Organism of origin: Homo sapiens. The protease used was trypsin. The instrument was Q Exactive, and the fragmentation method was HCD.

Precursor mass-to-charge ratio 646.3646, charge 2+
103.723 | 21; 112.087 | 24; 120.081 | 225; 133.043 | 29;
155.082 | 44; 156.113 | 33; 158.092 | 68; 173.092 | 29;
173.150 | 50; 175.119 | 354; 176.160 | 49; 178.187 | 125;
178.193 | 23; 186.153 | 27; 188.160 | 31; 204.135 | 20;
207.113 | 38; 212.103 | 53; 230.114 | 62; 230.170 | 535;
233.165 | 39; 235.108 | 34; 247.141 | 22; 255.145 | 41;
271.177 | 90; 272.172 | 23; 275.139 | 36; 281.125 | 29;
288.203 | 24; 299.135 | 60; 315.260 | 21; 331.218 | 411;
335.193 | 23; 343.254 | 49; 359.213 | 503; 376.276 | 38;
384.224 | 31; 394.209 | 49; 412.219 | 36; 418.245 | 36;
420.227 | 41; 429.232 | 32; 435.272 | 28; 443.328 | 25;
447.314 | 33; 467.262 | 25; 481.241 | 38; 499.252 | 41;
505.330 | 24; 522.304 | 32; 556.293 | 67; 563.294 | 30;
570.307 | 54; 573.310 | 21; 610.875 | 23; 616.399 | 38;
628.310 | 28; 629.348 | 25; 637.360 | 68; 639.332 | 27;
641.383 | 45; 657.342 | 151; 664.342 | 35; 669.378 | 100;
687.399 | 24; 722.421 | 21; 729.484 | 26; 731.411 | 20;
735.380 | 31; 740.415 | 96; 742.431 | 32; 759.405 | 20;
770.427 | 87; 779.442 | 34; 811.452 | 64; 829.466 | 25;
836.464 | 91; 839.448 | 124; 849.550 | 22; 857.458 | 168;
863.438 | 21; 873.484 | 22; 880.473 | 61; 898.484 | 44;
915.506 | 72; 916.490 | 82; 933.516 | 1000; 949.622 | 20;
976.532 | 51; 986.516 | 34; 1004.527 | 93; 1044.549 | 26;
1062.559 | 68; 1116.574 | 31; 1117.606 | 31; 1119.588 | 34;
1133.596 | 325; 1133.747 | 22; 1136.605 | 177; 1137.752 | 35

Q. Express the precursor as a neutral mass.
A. It is 1290.715 Da, since (m/z − 1.00728) × 2 gives that value.

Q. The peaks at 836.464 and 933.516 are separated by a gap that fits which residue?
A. Here the gap is 97.052, a match for proline (P) with its residue mass of 97.053.

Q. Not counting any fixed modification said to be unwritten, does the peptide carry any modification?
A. Yes, list a TMT 6/10/11-plex tag on the N-terminus.

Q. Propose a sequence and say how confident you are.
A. (tmt)-EPGGSLSFLR [high]

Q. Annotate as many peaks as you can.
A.
* 933.516 = y9
* 230.170 = tag ion
* 359.213 = b1
* 331.218 = a1
* 175.119 = y1
* 120.081 = Imm-F
* 857.458 = b7
* 657.342 = b5
* 839.448 = b7-H2O
* 1004.527 = b8
* 836.464 = y8
* 271.177 = y2-NH3
* 770.427 = b6
* 916.490 = y9-NH3
* 915.506 = y9-H2O
* 158.092 = y1-NH3
* 637.360 = precursor-H2O++
* 299.135 = internal PGGS
* 570.307 = b4
* 212.103 = internal PGG
* 976.532 = a8
* 155.082 = internal PG
* 499.252 = internal PGGSLS
* 207.113 = internal SF-CO
* 412.219 = internal PGGSL
* 418.245 = y3-NH3
* 235.108 = internal SF
* 779.442 = y7
* 986.516 = b8-H2O
* 742.431 = a6
* 522.304 = y4
* 1117.606 = b9
* 435.272 = y3
* 639.332 = b5-H2O
* 467.262 = y9++
* 829.466 = a7
* 629.348 = a5
* 112.087 = Imm-R-NH3
* 288.203 = y2
* 722.421 = y6